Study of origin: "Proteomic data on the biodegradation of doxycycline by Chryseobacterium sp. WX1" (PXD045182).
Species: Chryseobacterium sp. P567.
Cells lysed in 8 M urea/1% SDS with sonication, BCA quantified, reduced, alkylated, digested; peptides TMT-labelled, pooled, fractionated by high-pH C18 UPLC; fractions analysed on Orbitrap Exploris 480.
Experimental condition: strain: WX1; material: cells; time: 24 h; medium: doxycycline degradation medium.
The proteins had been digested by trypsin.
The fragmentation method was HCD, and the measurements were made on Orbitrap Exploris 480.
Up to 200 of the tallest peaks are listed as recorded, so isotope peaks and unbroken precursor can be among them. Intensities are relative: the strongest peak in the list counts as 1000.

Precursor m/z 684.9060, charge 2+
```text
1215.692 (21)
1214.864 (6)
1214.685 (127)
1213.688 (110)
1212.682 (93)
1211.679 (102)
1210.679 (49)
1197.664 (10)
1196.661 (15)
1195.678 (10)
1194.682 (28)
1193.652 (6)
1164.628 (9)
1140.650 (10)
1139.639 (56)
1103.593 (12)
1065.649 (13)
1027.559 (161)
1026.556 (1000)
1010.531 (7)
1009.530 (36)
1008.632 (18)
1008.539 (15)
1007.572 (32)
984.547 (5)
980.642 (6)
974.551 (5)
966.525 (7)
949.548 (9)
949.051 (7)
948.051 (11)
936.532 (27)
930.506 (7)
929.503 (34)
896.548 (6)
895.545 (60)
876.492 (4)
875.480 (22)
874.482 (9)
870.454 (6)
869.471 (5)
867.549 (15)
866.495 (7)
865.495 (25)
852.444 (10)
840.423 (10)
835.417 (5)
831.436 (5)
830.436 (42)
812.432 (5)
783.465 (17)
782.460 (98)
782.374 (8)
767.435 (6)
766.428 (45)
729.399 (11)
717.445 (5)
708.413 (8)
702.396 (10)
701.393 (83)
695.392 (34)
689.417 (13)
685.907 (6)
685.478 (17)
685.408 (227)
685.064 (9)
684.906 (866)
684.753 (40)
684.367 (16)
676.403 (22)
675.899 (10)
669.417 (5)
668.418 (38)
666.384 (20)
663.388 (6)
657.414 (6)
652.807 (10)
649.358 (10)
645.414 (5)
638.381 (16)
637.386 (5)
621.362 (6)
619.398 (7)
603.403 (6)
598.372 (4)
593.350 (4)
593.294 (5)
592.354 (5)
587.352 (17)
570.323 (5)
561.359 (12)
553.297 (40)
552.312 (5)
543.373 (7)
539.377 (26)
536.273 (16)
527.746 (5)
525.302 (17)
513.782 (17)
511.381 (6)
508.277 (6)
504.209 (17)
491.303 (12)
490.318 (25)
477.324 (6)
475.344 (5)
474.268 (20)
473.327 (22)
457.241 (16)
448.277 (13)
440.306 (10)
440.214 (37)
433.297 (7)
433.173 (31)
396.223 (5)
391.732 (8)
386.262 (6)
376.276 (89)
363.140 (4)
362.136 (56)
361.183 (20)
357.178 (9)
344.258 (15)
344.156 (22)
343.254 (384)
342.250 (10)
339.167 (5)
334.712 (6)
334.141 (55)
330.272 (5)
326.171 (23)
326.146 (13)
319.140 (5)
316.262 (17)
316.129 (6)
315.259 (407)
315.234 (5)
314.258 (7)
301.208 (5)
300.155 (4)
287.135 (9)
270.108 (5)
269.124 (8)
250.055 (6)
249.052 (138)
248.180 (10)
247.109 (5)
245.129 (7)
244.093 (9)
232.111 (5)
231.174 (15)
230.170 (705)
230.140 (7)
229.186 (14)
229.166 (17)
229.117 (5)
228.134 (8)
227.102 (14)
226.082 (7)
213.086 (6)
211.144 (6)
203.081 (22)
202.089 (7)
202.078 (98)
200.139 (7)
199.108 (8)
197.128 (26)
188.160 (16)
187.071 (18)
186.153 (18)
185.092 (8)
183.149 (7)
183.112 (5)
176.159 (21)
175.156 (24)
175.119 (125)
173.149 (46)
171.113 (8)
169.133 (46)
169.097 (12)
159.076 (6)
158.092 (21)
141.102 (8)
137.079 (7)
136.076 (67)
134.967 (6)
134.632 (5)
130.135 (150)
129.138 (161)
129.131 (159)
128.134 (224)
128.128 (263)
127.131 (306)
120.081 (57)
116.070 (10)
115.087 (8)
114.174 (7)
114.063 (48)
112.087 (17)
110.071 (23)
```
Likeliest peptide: [TMT6plex]-IPVENLLGER [very strong, 99%]
Modified residues: a TMT 6/10/11-plex tag on the N-terminus; Monoisotopic mass: 1367.7976 Da; Error: -0.1 ppm; Share of listed intensity explained: 72%; Bonds covered: 9 of 9; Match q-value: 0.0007; Precursor neutral mass: 1367.797 Da
Ions assigned:
1026.556: y(9)+
684.906: parent++
230.170: tag ion
315.259: a(1)+
343.254: b(1)+
127.131: reporter
128.128: reporter
685.408: parent++ iso1
128.134: reporter
1027.559: y(9)+ iso1
129.138: reporter
129.131: reporter
130.135: reporter
175.119: y(1)+
782.460: b(5)+
701.393: y(6)+
895.545: b(6)+
169.133: internal PV-CO
830.436: y(7)+
553.297: internal PVENL
668.418: b(4)+
440.214: internal PVEN
1009.530: y(9)-NH3+
929.503: y(8)+
1194.682: b(9)+
197.128: internal PV
539.377: b(3)+
326.171: internal PVE
344.156: y(3)-NH3+
158.092: y(1)-NH3+
666.384: internal PVENLL
361.183: y(3)+
474.268: y(4)+
187.071: internal GE
1008.632: b(7)+
316.262: a(1)+ iso1
587.352: y(5)+
783.465: b(5)+ iso1
513.782: y(9)++
112.087: imm(R-NH3)
457.241: y(4)-NH3+
231.174: tag ion iso1
1008.539: y(9)-H2O+
867.549: a(6)+
344.258: b(1)+ iso1
1065.649: b(8)+
1195.678: b(9)+ iso1
702.396: y(6)+ iso1
675.899: parent-H2O++
440.306: b(2)+
244.093: internal EN
287.135: y(2)-NH3+
357.178: internal ENL
171.113: internal LG
228.134: internal NL
226.082: internal EN-H2O
1010.531: y(9)-NH3+ iso1
200.139: internal NL-CO
930.506: y(8)+ iso1
896.548: b(6)+ iso1
685.907: parent++ iso2
159.076: internal GE-CO
511.381: a(3)+
831.436: y(7)+ iso1
669.417: b(4)+ iso1
339.167: internal ENL-H2O
229.117: internal VE
812.432: y(7)-H2O+
570.323: y(5)-NH3+
300.155: internal LGE